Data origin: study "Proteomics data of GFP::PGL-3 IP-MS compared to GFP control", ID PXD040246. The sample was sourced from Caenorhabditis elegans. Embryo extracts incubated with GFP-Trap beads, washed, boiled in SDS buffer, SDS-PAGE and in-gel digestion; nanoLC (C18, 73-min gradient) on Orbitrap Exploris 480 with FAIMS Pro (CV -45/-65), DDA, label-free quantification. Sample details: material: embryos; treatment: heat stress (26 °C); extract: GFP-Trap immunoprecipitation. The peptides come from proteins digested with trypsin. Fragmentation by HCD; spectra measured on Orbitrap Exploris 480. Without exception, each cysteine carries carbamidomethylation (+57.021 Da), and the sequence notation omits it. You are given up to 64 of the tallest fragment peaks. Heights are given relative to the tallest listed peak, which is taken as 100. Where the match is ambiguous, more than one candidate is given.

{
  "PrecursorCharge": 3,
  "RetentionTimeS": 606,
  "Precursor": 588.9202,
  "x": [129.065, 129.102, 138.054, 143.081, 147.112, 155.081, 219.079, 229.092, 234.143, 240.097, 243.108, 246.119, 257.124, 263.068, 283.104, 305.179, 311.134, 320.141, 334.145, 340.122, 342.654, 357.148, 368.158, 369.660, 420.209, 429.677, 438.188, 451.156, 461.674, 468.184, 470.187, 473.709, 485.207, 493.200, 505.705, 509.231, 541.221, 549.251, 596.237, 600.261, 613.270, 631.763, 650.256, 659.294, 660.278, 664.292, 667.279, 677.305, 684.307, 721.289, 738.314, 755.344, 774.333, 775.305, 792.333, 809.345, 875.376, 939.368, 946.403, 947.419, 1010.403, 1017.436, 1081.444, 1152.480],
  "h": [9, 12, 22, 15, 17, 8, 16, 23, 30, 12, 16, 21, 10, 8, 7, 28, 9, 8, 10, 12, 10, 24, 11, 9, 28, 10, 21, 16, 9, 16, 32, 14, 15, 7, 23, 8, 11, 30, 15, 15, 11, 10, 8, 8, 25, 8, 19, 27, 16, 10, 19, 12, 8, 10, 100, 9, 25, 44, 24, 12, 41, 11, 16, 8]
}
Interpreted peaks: 147.112 y1; 234.143 y2; 305.179 y3; 420.209 y4; 549.251 y5; 677.305 y6; 792.333 y7; 939.368 y8; 470.187 y8++; 1010.403 y9; 505.705 y9++; 1081.444 y10; 541.221 y10++; 1152.480 y11; 229.092 b3; 357.148 b4; 485.207 b5; 613.270 b6; 684.307 b7; 755.344 b8; 129.102 y1-H2O; 659.294 y6-H2O; 660.278 y6-NH3; 774.333 y7-H2O; 775.305 y7-NH3; 438.188 y8-CH4SO++; 461.674 y8-NH3++; 946.403 y9-CH4SO; 473.709 y9-CH4SO++; 631.763 y12-H2O++; 340.122 b4-NH3; 468.184 b5-NH3; 596.237 b6-NH3; 667.279 b7-NH3; 738.314 b8-NH3; 809.345 b9-NH3; 143.081 int(AA); 219.079 int(AM(+15.99)); 243.108 int(NQ); 257.124 int(QQ); 263.068 int(M(+15.99)D)
Plausible peptides:
1) GGNQQQAAAM(+15.99)DQEDASK (confidence 99%)
Mods: oxidation on M10
Monoisotopic mass: 1763.7381 Da
Precursor mass error: +0.4 ppm
Share of listed intensity explained: 76%
Backbone bonds with an ion: 14 of 16
Protein's organism: Caenorhabditis elegans